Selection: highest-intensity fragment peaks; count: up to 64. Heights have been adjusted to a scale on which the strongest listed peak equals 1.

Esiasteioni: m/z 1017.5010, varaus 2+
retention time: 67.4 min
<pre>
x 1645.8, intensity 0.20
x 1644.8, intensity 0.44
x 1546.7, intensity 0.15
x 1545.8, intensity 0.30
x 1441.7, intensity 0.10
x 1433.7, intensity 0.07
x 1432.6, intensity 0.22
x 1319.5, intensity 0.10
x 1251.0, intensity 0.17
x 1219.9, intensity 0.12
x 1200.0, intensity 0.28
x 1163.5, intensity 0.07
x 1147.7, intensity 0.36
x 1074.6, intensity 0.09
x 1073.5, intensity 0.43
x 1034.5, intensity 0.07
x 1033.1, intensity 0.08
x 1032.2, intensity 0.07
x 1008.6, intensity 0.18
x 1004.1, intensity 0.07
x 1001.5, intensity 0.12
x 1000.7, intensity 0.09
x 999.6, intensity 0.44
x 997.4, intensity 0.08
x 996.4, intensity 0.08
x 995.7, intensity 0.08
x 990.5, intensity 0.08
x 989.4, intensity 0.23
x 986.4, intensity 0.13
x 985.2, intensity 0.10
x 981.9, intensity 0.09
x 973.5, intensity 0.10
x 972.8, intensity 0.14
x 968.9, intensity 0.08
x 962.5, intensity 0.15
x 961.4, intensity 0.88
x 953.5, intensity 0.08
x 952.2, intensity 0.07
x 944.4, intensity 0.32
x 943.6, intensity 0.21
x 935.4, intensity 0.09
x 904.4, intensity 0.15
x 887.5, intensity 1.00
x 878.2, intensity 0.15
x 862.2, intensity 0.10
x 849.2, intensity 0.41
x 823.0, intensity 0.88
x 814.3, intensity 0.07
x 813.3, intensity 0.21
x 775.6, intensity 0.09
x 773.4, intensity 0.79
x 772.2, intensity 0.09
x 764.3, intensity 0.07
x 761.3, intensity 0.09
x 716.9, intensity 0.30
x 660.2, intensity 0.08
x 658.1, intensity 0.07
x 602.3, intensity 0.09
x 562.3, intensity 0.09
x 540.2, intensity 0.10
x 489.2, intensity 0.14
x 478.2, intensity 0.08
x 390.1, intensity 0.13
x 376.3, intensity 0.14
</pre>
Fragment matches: y3 or b1 (390.1), y4 (489.2), y5 (602.3), b5 (761.3), y8 (887.5), b7-NH3 (944.4), b7 (961.4), b7 isotope (962.5), b8-NH3 (1001.5), p-H2O 2+ (1008.6), y10 (1073.5), y10 isotope (1074.6), b11 (1319.5), b12 (1432.6), b12 isotope (1433.7), b13 (1545.8), b13 isotope (1546.7), y16 (1644.8), y16 isotope (1645.8)
Candidates, best first:
  [+229.1629]-C[+57.0215]QAGDTVGEGDLLVELE (prob. 99%)
Error: +2.4 ppm
Explained intensity: 41%
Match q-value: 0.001
Protein: Propionyl-CoA carboxylase alpha chain, mitochondrial (PCCA, P05165)
Protein positions: 712-728
Order not fixed by the main ion series: Q2-D5, T6-V7, G8-E9, G10-D11, V14-E17

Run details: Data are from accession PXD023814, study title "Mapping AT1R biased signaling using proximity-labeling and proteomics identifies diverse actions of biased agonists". The material is from Homo sapiens. Recorded for this sample: material: cells (streptavidin-enriched proximity-labeled proteins); genotype: doxycycline-inducible AT1R-APEX overexpression; extract: biotin-streptavidin enrichment; method: TMT multiplexed labeling, Orbitrap. Protein digestion was performed with trypsin. These are CID spectra. Fragment tolerance: 0.5 m/z.